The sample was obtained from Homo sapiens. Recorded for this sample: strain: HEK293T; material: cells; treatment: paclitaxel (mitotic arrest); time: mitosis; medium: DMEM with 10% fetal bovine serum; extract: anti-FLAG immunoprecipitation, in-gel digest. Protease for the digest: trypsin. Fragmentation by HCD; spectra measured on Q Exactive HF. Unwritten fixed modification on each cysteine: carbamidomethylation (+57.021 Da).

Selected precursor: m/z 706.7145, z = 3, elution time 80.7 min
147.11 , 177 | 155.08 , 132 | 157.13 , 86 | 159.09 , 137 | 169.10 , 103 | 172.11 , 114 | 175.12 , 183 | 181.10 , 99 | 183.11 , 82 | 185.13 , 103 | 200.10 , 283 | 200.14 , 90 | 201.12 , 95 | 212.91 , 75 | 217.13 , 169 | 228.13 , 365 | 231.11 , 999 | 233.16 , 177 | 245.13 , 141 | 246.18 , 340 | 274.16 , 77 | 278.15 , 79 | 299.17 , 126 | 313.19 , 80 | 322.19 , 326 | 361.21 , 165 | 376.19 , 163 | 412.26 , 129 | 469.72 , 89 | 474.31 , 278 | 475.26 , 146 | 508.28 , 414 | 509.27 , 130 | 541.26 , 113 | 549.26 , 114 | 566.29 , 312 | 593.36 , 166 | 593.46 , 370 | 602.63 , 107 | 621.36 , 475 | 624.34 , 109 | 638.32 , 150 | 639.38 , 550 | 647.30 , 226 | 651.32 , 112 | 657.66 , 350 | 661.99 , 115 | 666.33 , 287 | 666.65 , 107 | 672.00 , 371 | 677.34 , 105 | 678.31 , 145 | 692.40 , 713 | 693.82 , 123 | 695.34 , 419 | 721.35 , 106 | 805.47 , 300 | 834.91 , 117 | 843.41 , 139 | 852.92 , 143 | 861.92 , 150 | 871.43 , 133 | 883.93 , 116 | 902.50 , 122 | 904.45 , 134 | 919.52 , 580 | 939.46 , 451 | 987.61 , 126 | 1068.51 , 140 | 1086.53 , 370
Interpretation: GPPTNVEPFFINLALFDVK
How sure: very high, 99%
Mods: none
Molecular formula: C102H152N22O27
Theoretical neutral mass: 2117.1197 Da
Precursor mass error: +0.9 ppm
Backbone bonds with an ion: 13 of 18
Taxon: Homo sapiens
Precursor neutral mass: 2117.122 Da
Stretches of unproven order: G1-P2, P3-V6, P8-F9
Identified fragments: 692.40 (y(6)), 919.52 (y(8)), 621.36 (y(5)), 939.46 (b(9)), 695.34 (b(7)), 508.28 (y(4)), 1086.53 (b(10)), 246.18 (y(2)), 566.29 (b(6)), 805.47 (y(7)), 147.11 (y(1)), 361.21 (y(3)), 376.19 (LFD internal), 638.32 (PPTNVE internal), 678.31 (b(7)-NH3), 1068.51 (b(10)-H2O), 155.08 (b(2)), 509.27 (PPTNV internal), 412.26 (INLA internal), 299.17 (NLA internal), 902.50 (y(8)-NH3), 549.26 (b(6)-NH3), 541.26 (PTNVE internal)